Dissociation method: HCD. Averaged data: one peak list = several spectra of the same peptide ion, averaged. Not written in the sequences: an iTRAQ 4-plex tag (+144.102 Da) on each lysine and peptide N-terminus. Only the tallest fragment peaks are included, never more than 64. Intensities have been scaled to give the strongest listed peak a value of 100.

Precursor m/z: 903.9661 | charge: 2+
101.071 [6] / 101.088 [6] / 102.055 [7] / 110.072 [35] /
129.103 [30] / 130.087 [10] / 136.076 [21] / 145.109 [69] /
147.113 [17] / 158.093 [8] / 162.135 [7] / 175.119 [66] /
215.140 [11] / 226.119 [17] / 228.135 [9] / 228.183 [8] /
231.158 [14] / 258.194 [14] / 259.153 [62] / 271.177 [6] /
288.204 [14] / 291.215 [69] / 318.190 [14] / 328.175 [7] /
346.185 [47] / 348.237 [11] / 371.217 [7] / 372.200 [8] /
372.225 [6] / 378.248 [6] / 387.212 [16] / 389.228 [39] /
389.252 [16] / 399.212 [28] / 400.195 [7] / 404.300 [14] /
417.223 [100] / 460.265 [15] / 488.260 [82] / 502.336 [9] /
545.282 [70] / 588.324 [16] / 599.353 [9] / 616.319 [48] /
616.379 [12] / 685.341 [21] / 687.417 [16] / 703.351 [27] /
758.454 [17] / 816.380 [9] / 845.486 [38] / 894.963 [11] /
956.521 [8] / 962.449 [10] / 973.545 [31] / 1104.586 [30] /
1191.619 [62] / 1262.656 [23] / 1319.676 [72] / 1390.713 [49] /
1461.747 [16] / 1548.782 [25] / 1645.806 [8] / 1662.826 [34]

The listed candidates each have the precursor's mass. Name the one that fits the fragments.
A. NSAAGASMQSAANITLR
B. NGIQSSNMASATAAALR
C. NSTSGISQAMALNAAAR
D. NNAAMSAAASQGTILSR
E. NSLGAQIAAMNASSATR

Answer: A (NSAAGASMQSAANITLR). Counting the matched b and y ions gives 24 for A, 4 for B, 5 for C, 3 for D and 5 for E.

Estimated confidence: very high, 99%
Interpreted peaks: 101.07 is immonium Q, 145.11 is intact tag, 158.09 is y1-17, 175.12 is y1, 215.14 is internal IT, 228.14 is internal NI, 231.16 is a1, 259.15 is b1, 271.18 is y2-17, 288.20 is y2, 318.19 is a2, 328.18 is b2-18, 346.19 is b2, 372.23 is y3-17, 389.23 is a3, 389.25 is y3, 399.21 is b3-18, 400.20 is b3-17, 417.22 is b3, 460.27 is a4, 488.26 is b4, 502.34 is y4, 545.28 is b5, 588.32 is a6, 599.35 is y5-17, 616.32 is b6, 616.38 is y5, 685.34 is b7-18, 687.42 is y6, 703.35 is b7, 758.45 is y7, 816.38 is b8-18, 845.49 is y8, 894.96 is prec-18(2+), 956.52 is y9-17, 962.45 is b9, 973.55 is y9, 1104.59 is y10, 1191.62 is y11, 1262.66 is y12, 1319.68 is y13, 1390.71 is y14, 1461.75 is y15, 1548.78 is y16